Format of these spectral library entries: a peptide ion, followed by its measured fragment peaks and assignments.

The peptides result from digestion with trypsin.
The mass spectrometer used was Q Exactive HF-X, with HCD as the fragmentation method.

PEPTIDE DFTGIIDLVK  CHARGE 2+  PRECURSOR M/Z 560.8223
110.073 10
120.083 50 immonium F
129.104 23 y1-H2O
130.068 3
130.088 12 y1-NH3
136.078 12
147.115 24 y1
157.135 6
175.089 6
183.115 21
186.126 10
187.110 3
199.182 2
200.141 3
200.204 11
201.126 30 internal ID-CO
204.116 3
204.137 50
217.099 4
217.140 9
218.151 6
218.213 4
228.136 3
229.121 27 internal ID
233.168 8
235.111 100 a2
235.139 2
245.077 3
245.135 3
246.183 6 y2
252.111 6
254.151 3 internal TGI-H2O
261.163 3
263.106 34 b2
272.163 3 internal TGI
300.939 10
317.223 22
318.147 5
342.204 6
344.147 5
346.142 3 b3-H2O
359.269 6 y3
364.152 3 b3
365.197 3
376.189 5
399.228 3 internal GIID
403.166 7 b4-H2O
418.684 3
418.744 3
420.763 3 y8-H2O²⁺
430.305 3
474.298 10 y4
482.263 4
488.251 3
500.276 5
512.241 3
530.782 4
539.792 8
542.338 4
543.302 4
544.346 5
551.819 6 parent-H2O²⁺
552.313 4 parent-NH3²⁺
579.790 4
582.267 3
587.386 20 y5
588.300 3
588.800 4
596.817 10
597.307 5
599.299 5
611.382 3
613.359 3
625.298 3
627.284 4
644.845 4
653.353 6
700.467 9 y6
707.404 5
714.323 3
718.375 4
726.894 11
744.361 3 b7-H2O
757.492 29 y7
775.882 5
784.409 10
854.476 4
857.435 3
858.543 32 y8
875.498 3
876.397 2
941.526 14
942.509 6
989.488 3
1023.458 5
1024.453 5
1078.556 5
1136.550 8
1138.505 7
1139.487 4
Chance of being right: 99%

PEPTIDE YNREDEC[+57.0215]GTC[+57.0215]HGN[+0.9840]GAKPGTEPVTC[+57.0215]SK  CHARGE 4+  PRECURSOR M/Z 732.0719
102.057 2 immonium E
110.073 4 immonium H
129.104 17 y1-H2O
133.045 4 immonium C(cam)
147.116 2 y1
155.084 3
169.063 3
185.096 2
187.073 4
212.106 3
230.116 3
234.148 4 y2
242.118 3
249.110 3
256.132 3
270.112 9
288.124 5
295.144 4
296.128 4
300.950 12
313.155 12
314.141 5
323.140 10
341.150 41
346.180 4 y6²⁺
359.160 4
367.166 4
377.205 8
384.195 6
385.180 6
394.179 5 y3
402.202 3
412.189 23
418.684 4
429.169 6
430.199 8
495.232 3 y4
505.270 2
538.264 13 y10²⁺
547.604 4 y16³⁺
576.310 2
582.794 3
588.938 10
589.273 14
594.298 2 y5
601.220 4
612.953 3
649.932 3 b17³⁺
668.822 3
678.289 4 b5
691.355 20 y6
697.778 3
705.339 3
706.981 2 y20³⁺
711.881 4
721.321 2
723.320 5
723.563 4
723.832 6
726.002 3
727.578 9 parent-H2O⁴⁺
727.821 29 parent-NH3⁴⁺
728.069 24 parent-NH3⁴⁺ isotope
728.560 8
739.974 4
743.863 2 y15-NH3²⁺
745.646 4 b20³⁺
745.979 6 b20³⁺ isotope
750.337 3
752.369 8 y15²⁺
758.852 7
759.354 7
791.367 4
797.801 4 b13²⁺
802.379 2 y7-H2O
807.338 2 b6
809.372 6
820.904 4 y16²⁺
826.313 2 b14²⁺
826.810 3 b14²⁺ isotope
834.382 6
861.823 7 b15²⁺
873.897 6
874.397 9
875.380 3
882.903 80
883.405 100 y24³⁺
909.917 2
918.422 14
925.878 7 b16²⁺
926.389 9
926.879 7
935.429 2
953.940 4
954.441 9
1075.525 6 y10
1117.970 3 b20²⁺
1286.464 3
1336.646 2
1337.657 3
Chance of being right: 95%